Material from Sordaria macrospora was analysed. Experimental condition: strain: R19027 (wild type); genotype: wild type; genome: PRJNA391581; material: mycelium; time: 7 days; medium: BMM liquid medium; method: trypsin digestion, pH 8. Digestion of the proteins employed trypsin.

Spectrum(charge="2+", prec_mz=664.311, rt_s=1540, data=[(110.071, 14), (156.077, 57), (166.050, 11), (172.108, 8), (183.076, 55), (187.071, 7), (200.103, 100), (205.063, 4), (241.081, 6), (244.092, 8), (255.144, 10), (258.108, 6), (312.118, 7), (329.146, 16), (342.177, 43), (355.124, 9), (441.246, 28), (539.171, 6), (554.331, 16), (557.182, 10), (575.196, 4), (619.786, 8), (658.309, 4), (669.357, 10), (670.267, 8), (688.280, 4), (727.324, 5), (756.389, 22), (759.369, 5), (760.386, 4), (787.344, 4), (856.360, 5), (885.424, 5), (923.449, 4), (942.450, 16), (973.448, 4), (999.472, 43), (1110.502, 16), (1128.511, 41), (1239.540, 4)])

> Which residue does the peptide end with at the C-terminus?
Residue: histidine (H).

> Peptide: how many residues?
13 residues long.

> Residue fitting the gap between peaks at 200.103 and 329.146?
The gap amounts to 129.043; the matching residue is glutamate (E) at residue mass 129.043.

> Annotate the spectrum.
156.077 [y1+], 255.144 [y2+], 342.177 [y3+], 441.246 [y4+], 554.331 [y5+], 669.357 [y6+], 756.389 [y7+], 885.424 [y8+], 942.450 [y9+], 999.472 [y10+], 1128.511 [y11+], 200.103 [b2+], 329.146 [b3+], 1110.502 [y11-H2O+], 1239.540 [y12-NH3+], 619.786 [y12-H2O++], 183.076 [b2-NH3+], 312.118 [b3-NH3+], 172.108 [a2+], 187.071 [internal-EG], 244.092 [internal-EGG], 258.108 [internal-QE], 110.071 [imm H]

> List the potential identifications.
1. AQEGGESDIVSVH [0.99]

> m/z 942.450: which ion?
At m/z 942.450: y9+, corresponding to the last 9 residues (GESDIVSVH), charge 1+.

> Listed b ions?
b2 and b3.

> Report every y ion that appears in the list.
y1, y2, y3, y4, y5, y6, y7, y8, y9, y10 and y11.

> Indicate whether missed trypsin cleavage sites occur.
No missed cleavages.